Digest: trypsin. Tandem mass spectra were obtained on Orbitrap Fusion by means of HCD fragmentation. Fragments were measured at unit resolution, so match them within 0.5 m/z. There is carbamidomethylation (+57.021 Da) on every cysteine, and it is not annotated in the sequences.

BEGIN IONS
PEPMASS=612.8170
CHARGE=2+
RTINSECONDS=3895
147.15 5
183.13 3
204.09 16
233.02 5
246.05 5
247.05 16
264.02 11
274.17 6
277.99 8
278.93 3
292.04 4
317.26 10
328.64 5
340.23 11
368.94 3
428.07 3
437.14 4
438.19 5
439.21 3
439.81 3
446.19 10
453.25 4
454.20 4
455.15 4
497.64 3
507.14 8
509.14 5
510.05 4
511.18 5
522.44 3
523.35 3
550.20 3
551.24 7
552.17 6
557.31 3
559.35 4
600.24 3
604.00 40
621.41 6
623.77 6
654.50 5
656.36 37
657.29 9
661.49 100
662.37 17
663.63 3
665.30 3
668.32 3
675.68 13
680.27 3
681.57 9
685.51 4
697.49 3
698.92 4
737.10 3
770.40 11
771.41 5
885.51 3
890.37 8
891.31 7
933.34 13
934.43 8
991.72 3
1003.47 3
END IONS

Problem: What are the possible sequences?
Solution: QYYNPLEIGK
ID confidence: 99%

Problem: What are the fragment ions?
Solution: y1 = 147.15, y2 = 204.09, a2 = 264.02, b2-H2O = 274.17, b2 = 292.04, y3 = 317.26, y6^2 = 328.64, b3-H2O = 437.14, b3-NH3 = 438.19, y4 = 446.19, b4-H2O = 551.24, y5 = 559.35, parent-H2O^2 = 604.00, y6 = 656.36, y6+i = 657.29, y7 = 770.40, y7+i = 771.41, b7-H2O = 890.37, y8 = 933.34, y8+i = 934.43, b8-H2O = 1003.47

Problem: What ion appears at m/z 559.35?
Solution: m/z 559.35 is assigned as y5, that is, the last 5 residues (LEIGK), charge 1+.

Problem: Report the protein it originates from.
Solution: Poly(3-hydroxyalkanoate) polymerase subunit PhaE (phaE, D6GU10), residues 92 to 101.